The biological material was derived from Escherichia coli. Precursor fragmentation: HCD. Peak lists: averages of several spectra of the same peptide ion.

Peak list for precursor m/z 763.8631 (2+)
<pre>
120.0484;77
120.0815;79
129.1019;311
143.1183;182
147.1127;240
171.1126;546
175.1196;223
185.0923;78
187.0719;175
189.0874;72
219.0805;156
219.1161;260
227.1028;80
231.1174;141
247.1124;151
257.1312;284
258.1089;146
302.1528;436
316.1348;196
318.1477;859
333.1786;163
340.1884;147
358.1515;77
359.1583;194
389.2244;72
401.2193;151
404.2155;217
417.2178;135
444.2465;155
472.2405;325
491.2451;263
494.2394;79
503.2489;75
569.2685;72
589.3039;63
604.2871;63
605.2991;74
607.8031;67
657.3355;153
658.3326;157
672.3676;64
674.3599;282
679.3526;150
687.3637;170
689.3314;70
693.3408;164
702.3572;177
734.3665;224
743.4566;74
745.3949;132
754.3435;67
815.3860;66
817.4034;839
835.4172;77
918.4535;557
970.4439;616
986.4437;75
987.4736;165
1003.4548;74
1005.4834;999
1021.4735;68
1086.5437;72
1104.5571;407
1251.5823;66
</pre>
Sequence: VAM(ox)VSM(cam)TGSVSAGEK (99%)
Formula: C61H107N17O24S2 | Calculated monoisotopic mass: 1525.7116 Da | Backbone bonds with an ion: 10 of 14 | From protein: Lactaldehyde dehydrogenase (aldA, P25553) | Residues: 222-236 | Protein's organism: Escherichia coli
Identified fragments: y1-H2O 129.1019 | a2 143.1183 | y1 147.1127 | b2 171.1126 | internal-AGE 258.1089 | b3 318.1477 | y3 333.1786 | a4 389.2244 | y4 404.2155 | b4 417.2178 | y5 491.2451 | y10-H2O 2+ 503.2489 | y12 2+ 605.2991 | y8 734.3665 | y9-H2O 817.4034 | y9 835.4172 | y10-H2O 1005.4834 | b13 1251.5823